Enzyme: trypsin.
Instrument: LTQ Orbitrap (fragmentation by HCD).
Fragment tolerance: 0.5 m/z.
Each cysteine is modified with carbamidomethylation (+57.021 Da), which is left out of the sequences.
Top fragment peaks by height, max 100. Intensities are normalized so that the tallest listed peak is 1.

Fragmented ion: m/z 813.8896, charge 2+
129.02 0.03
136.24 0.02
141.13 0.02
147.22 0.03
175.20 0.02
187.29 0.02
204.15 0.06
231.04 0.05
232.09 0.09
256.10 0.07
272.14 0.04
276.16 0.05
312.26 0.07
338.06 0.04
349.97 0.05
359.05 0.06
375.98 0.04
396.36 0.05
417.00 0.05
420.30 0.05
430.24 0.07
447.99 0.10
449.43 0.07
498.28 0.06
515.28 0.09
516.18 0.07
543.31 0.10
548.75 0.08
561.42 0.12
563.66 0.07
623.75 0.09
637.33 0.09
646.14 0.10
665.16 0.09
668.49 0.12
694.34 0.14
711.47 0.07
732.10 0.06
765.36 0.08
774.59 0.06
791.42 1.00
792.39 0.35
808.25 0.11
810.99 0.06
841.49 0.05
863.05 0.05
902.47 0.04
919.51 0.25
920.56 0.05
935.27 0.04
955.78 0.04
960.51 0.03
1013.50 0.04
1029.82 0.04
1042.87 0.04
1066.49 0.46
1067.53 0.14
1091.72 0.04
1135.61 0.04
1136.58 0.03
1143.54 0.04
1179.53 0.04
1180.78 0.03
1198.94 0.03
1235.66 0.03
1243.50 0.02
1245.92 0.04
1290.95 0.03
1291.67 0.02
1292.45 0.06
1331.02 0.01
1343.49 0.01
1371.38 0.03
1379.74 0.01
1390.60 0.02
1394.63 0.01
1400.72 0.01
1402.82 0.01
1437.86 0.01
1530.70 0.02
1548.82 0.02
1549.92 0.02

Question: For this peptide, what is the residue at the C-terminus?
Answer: Arginine, R.

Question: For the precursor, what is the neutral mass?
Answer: It comes to 1625.765 Da, via (m/z − 1.00728) × 2.

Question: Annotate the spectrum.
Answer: 175.20 y1, 272.14 y2, 637.33 y6, 694.34 y7, 791.42 y8, 396.36 y8(2+), 919.51 y9, 1066.49 y10, 1179.53 y11, 232.09 b2, 447.99 b4, 561.42 b5, 902.47 y9-NH3, 430.24 b4-H2O, 543.31 b5-H2O, 204.15 a2, 792.39 y8 isotope, 920.56 y9 isotope, 1067.53 y10 isotope

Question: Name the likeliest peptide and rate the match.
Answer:
- ACDTIFQPGPPGNPR (0.99)

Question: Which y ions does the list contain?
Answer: y1, y2, y6, y7, y8, y9, y10 and y11.

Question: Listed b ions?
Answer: b2, b4 and b5.